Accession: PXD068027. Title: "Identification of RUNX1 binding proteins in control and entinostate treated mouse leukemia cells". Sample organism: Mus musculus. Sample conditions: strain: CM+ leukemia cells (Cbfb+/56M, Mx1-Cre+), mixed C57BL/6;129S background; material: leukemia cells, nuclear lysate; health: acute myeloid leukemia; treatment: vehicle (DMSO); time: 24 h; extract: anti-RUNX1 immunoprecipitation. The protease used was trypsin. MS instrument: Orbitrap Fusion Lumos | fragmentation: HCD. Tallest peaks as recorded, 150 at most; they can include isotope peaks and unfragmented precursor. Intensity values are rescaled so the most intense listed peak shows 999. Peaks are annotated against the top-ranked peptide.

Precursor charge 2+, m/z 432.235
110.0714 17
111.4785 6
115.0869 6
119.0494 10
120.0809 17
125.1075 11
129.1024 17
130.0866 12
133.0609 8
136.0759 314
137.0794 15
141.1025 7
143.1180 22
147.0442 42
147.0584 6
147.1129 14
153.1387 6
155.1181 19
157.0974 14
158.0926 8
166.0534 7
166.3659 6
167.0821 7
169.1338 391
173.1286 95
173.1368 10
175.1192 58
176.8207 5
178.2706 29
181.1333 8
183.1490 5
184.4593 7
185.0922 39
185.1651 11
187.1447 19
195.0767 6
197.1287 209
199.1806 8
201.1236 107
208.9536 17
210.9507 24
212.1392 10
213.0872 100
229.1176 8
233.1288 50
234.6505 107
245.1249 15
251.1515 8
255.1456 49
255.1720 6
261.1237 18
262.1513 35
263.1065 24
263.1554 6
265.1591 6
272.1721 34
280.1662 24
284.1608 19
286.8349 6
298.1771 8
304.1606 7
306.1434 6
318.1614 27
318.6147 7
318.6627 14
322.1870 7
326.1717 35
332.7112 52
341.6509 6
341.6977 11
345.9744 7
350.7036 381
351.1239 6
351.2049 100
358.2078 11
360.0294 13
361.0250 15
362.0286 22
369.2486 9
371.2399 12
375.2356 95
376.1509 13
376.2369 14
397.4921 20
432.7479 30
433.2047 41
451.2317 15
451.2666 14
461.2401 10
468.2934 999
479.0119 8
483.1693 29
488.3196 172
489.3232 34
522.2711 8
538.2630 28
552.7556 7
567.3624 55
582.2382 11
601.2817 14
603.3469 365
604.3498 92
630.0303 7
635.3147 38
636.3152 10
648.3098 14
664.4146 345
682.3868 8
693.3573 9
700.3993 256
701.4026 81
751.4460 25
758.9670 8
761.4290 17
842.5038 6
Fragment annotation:
175.1192: y1 +R
262.1513: y2 +S
375.2356: y3 +I
488.3196: y4 +I
603.3469: y5 +D
700.3993: y6 +P
350.7036: y6^2
261.1237: b2 +YP
376.1509: b3 +D
158.0926: y1-NH3
245.1249: y2-NH3
358.2078: y3-NH3
682.3868: y6-H2O
341.6977: y6-H2O^2
233.1288: a2
326.1717: internal-PDI
136.0759: imm. Y
137.0794: imm. Y iso1
263.1554: y2 iso1
351.2049: y6^2 iso1
376.2369: y3 iso1
489.3232: y4 iso1
604.3498: y5 iso1
701.4026: y6 iso1
Leading candidate: YPDIISR
Confidence: confident, 99%
Modifications: none
Share of listed intensity explained: 38%
Backbone bonds with an ion: 6 of 6
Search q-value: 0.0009
Protein's organism: Mus musculus
Neutral mass: 862.455 Da
Probably co-isolated: LSPVPVPR, charge 2, m/z 432.77; its peaks: b2 201.1236, y2 272.1721, b3 298.1771, y3 371.2399, y4 468.2934, y5 567.3624, y6 664.4146, y7 751.4460